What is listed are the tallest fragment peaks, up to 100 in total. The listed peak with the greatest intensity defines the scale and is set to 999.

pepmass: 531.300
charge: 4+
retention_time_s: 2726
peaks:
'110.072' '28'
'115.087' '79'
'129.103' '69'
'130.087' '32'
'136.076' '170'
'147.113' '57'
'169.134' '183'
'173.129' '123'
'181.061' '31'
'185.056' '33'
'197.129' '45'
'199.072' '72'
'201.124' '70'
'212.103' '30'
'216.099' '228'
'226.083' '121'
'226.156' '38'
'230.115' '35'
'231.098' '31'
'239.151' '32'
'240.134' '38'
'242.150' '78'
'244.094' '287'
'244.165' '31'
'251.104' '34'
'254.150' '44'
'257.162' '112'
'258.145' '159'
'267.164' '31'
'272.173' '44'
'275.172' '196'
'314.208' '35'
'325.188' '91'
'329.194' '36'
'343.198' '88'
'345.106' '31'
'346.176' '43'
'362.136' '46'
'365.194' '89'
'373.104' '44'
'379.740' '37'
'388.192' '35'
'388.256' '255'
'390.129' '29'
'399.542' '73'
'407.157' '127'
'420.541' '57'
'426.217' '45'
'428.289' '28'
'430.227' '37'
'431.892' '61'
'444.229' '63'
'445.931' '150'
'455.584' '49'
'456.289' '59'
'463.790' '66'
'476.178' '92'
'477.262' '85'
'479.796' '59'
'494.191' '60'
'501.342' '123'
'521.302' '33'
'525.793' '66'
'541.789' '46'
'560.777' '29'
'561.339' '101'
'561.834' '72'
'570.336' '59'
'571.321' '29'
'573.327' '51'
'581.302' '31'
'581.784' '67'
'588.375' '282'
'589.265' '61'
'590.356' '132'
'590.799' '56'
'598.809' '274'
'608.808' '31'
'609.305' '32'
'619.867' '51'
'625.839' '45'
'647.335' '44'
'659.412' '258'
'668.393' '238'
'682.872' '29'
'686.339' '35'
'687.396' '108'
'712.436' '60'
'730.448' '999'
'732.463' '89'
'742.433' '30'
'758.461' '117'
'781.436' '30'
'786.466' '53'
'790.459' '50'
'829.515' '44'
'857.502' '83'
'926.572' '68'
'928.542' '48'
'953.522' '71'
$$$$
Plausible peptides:
#1 NEYSIPKHINPVAASLIQK, 0.99
Modifications: none; Monoisotopic mass: 2121.1582 Da; Share of listed intensity explained: 65%; Backbone bonds with an ion: 14 of 18; Species: Homo sapiens; Observed mass: 2121.171 Da; Residues the ladder does not order: N1-E2, P6-I9
Ion assignments: 110.072: imm H; 129.103: y1-H2O; 130.087: y1-NH3; 136.076: imm Y; 147.113: y1; 169.134: internal PV-CO; 173.129: internal SI-CO; 197.129: internal PV; 201.124: internal SI; 212.103: internal NP; 216.099: a2; 226.083: b2-H2O; 226.156: internal PK; 230.115: internal AAS; 242.150: internal IQ; 244.094: b2; 251.104: internal YS; 257.162: y2-H2O; 258.145: y2-NH3; 275.172: y2; 314.208: internal SLI; 325.188: internal INP; 343.198: internal AASL; 365.194: internal HIN; 388.256: y3; 390.129: b3-NH3; 399.542: b10+++; 407.157: b3; 431.892: b11+++; 463.790: y9++; 476.178: b4-H2O; 494.191: b4; 501.342: y4; 541.789: b9++; 588.375: y5; 589.265: b5-H2O; 598.809: b10++; 647.335: b11++; 659.412: y6; 687.396: internal PKHINP; 712.436: y7-H2O; 730.448: y7; 758.461: y14++; 829.515: y8; 926.572: y9

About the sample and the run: Sample origin: Homo sapiens. Enzyme used for proteolysis: trypsin. How were the ions fragmented? By HCD.